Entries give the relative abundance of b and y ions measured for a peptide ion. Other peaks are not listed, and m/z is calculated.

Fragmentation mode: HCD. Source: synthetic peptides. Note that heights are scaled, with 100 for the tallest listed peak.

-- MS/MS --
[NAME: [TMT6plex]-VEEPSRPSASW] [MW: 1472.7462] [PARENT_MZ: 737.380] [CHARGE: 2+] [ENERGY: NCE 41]
#	ProductMz	rel. int. [%]	assignment
1	205.097	24	y1
2	292.129	15	y2
3	329.239	38	b1
4	458.281	55	b2
5	464.258	7	b6^2
6	512.785	3	b7^2
7	547.251	24	y5
8	556.301	3	b8^2
9	587.324	100	b3
10	635.335	7	b10^2
11	684.377	10	b4
12	703.352	6	y6
13	771.409	18	b5
14	790.384	2	y7
15	887.437	58	y8
16	1016.480	18	y9
17	1145.522	14	y10

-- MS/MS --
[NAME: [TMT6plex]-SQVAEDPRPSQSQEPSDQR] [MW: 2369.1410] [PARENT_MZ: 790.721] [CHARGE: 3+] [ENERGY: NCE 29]
#	ProductMz	rel. int. [%]	assignment
1	303.178	17	y2
2	445.261	2	b2
3	544.329	2	b3
4	602.289	2	y5
5	615.366	1	b4
6	744.409	2	b5
7	756.363	100	y13^2
8	859.436	64	b6
9	884.937	1	b14^2
10	1034.493	6	b17^2
11	1258.566	3	y11

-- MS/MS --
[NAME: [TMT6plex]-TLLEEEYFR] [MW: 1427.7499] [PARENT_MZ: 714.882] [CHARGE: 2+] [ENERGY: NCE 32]
#	ProductMz	rel. int. [%]	assignment
1	175.119	97	y1
2	322.187	18	y2
3	331.218	71	b1
4	444.302	47	b2
5	485.251	66	y3
6	557.386	36	b3
7	614.293	41	y4
8	686.429	78	b4
9	743.336	50	y5
10	815.471	62	b5
11	872.378	29	y6
12	944.514	100	b6
13	985.463	51	y7
14	1098.547	51	y8
15	1107.577	58	b7
16	1254.646	42	b8

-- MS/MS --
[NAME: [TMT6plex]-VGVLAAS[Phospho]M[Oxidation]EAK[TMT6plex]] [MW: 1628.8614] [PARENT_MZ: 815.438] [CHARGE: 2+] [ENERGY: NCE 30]
#	ProductMz	rel. int. [%]	assignment
1	329.239	63	b1
2	376.276	84	y1
3	386.260	39	b2
4	447.313	50	y2
5	485.328	100	b3
6	576.355	13	y3
7	598.413	84	b4
8	669.450	59	b5
9	723.391	15	y4
10	740.487	33	b6
11	1032.463	5	y7
12	1145.547	5	y8
13	1301.637	6	y10

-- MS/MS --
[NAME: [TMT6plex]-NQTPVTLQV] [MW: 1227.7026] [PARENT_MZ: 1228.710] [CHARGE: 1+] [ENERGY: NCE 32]
#	ProductMz	rel. int. [%]	assignment
1	246.145	4	y2
2	344.213	18	b1
3	359.229	1	y3
4	460.277	2	y4
5	472.272	51	b2
6	573.319	100	b3
7	656.398	12	y6
8	670.372	3	b4
9	757.445	2	y7
10	769.441	38	b5
11	870.488	38	b6
12	983.572	21	b7
13	1111.631	15	b8

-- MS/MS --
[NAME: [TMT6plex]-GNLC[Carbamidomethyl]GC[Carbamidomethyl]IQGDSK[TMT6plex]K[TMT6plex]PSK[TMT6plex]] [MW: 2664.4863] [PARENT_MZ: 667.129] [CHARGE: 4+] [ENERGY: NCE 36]
#	ProductMz	rel. int. [%]	assignment
1	287.192	4	b1
2	376.276	28	y1
3	401.235	12	b2
4	425.630	6	y5^3
5	454.641	100	y6^3
6	459.313	9	y4^2
7	463.308	4	y2
8	511.990	7	y8^3
9	514.319	17	b3
10	554.677	17	y9^3
11	560.361	33	y3
12	592.371	8	y10^3
13	674.349	19	b4
14	681.458	34	y6^2
15	702.718	15	b13^3
16	718.066	12	y13^3
17	731.371	21	b5
18	738.971	7	y7^2
19	767.482	53	y8^2
20	831.511	61	y9^2
21	888.053	16	y10^2
22	891.401	33	b6
23	996.579	16	y12^2
24	1004.485	13	b7
25	1076.595	12	y13^2
26	1304.593	30	b10

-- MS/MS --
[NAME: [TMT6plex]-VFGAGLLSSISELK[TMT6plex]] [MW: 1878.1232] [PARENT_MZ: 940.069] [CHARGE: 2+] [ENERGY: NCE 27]
#	ProductMz	rel. int. [%]	assignment
1	329.239	100	b1
2	376.276	81	y1
3	476.307	53	b2
4	489.360	55	y2
5	533.328	18	b3
6	604.366	52	b4
7	618.402	14	y3
8	661.387	30	b5
9	705.434	65	y4
10	774.471	58	b6
11	775.953	24	y13^2
12	818.518	21	y5
13	887.555	83	b7
14	905.551	49	y6
15	974.587	38	b8
16	992.583	90	y7
17	1061.619	14	b9
18	1105.667	40	y8
19	1174.703	21	b10
20	1218.751	7	y9
21	1275.772	30	y10
22	1390.778	19	b12
23	1503.862	16	b13
24	1550.899	36	y13

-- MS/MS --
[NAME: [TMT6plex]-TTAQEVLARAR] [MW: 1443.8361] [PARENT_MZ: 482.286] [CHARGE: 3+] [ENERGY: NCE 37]
#	ProductMz	rel. int. [%]	assignment
1	175.119	53	y1
2	237.151	4	y4^2
3	246.156	15	y2
4	293.693	9	y5^2
5	331.218	13	b1
6	343.227	46	y6^2
7	402.257	3	y3
8	407.748	5	y7^2
9	432.266	41	b2
10	471.778	8	y8^2
11	473.294	25	y4
12	503.303	82	b3
13	507.296	14	y9^2
14	557.820	30	y10^2
15	586.378	32	y5
16	600.351	22	b9^2
17	631.361	78	b4
18	635.869	23	b10^2
19	685.447	16	y6
20	760.404	100	b5
21	814.489	15	y7
22	859.472	21	b6
23	942.548	7	y8
24	972.556	5	b7
25	1013.585	5	y9
26	1043.593	3	b8
27	1114.633	4	y10

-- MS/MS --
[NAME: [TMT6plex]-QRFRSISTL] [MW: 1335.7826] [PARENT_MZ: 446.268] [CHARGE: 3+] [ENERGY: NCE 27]
#	ProductMz	rel. int. [%]	assignment
1	132.102	47	y1
2	233.150	19	y2
3	257.669	13	b2^2
4	409.253	100	b4^2
5	433.266	3	y4
6	452.769	5	b5^2
7	509.311	3	b6^2
8	552.827	6	b7^2
9	603.351	17	b8^2
10	823.467	5	y7

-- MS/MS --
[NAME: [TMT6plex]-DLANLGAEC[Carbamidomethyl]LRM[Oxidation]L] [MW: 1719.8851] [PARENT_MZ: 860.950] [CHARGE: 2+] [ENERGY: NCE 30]
#	ProductMz	rel. int. [%]	assignment
1	279.137	8	y2
2	345.197	100	b1
3	435.238	3	y3
4	458.281	42	b2
5	529.318	38	b3
6	643.361	50	b4
7	721.885	42	b11^2
8	756.445	37	b5
9	813.467	17	b6
10	884.504	21	b7
11	965.454	11	y8
12	1013.547	19	b8
13	1173.577	8	b9
14	1192.581	6	y10
15	1263.618	5	y11
16	1286.661	6	b10
17	1376.703	7	y12

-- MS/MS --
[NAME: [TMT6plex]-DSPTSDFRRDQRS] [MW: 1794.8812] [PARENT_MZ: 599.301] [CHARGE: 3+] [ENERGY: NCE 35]
#	ProductMz	rel. int. [%]	assignment
1	345.197	18	b1
2	390.210	87	y3
3	409.223	24	y6^2
4	432.229	12	b2
5	482.757	76	y7^2
6	505.237	17	y4
7	568.283	7	b8^2
8	646.333	12	b9^2
9	682.837	7	y11^2
10	703.847	36	b10^2
11	717.362	7	b5
12	726.353	8	y12^2
13	767.876	8	b11^2
14	832.389	100	b6

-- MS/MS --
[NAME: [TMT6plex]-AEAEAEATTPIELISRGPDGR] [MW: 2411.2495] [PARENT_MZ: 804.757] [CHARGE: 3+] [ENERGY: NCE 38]
#	ProductMz	rel. int. [%]	assignment
1	175.119	11	y1
2	232.140	100	y2
3	301.207	11	b1
4	430.250	13	b2
5	485.775	11	y9^2
6	501.242	7	y5
7	630.330	22	b4
8	655.365	12	y12^2
9	701.367	20	b5
10	705.889	4	y13^2
11	756.412	3	y14^2
12	791.931	7	y15^2
13	830.409	24	b6
14	891.971	8	y17^2
15	901.446	13	b7
16	956.515	8	b16^2
17	992.011	7	y19^2
18	1002.494	8	b8
19	1056.532	5	y20^2
20	1091.065	26	b19^2
21	1103.542	7	b9
22	1119.576	3	b20^2

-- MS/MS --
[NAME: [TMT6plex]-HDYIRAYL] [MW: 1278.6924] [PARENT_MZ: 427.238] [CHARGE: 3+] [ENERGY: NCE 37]
#	ProductMz	rel. int. [%]	assignment
1	132.102	24	y1
2	184.118	65	b1^2
3	241.632	29	b2^2
4	295.165	6	y2
5	323.163	12	b3^2
6	367.229	70	b1
7	457.756	89	b5^2
8	482.256	100	b2
9	493.274	19	b6^2
10	522.303	49	y4
11	574.806	5	b7^2
12	635.388	43	y5
13	645.319	24	b3
14	758.403	7	b4
15	798.451	17	y6
16	913.478	7	y7